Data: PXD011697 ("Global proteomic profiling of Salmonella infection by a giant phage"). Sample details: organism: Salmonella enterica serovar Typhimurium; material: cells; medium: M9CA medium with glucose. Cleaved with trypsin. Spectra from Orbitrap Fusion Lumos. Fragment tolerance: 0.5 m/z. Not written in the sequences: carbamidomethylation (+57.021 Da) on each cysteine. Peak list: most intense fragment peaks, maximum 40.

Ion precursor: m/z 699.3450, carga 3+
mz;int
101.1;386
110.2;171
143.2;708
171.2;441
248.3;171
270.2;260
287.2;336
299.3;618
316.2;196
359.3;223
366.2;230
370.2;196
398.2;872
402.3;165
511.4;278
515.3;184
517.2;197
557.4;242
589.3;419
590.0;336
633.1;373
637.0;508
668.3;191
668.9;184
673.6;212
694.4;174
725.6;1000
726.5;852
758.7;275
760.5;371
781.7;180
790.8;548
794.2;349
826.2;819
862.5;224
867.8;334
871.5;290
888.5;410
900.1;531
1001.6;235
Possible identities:
  GLQFAEDASPM[Oxidation]AHPIRPDK [almost certain]
Monoisotopic mass: 2095.0157 Da
Share of listed intensity explained: 43%
Bonds covered: 11 of 18
Observed mass: 2095.013 Da
Order taken from the database: G1-L2, E6-D7, P10-A12, P14-I15, P17-K19
Fragment ions:
725.6 → y6
826.2 → y15^2+
143.2 → a2
299.3 → b3
790.8 → y14^2+
171.2 → b2
589.3 → y10^2+
633.1 → y11^2+
862.5 → y7
359.3 → y3
517.2 → b5
668.3 → y12^2+
515.3 → y4
781.7 → y14-18^2+
110.2 → imm(H)